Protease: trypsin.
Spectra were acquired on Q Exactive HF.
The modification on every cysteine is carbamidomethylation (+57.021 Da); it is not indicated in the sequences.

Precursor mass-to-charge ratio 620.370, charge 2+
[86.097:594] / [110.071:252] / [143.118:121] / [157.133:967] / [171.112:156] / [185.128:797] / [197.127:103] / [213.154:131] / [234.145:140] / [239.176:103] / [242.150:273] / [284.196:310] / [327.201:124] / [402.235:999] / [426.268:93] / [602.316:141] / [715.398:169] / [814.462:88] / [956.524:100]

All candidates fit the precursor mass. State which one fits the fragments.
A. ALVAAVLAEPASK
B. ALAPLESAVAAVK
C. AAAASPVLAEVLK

A.

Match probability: 99%
Marked peaks:
  402.24 y4
  157.13 a2
  185.13 b2
  86.10 immonium L/I
  284.20 b3
  242.15 int(VAA)
  715.40 y7
  171.11 int(VA)
  602.32 y6
  234.15 y2
  143.12 int(VA-CO)
  956.52 y10
  426.27 b5
  814.46 y8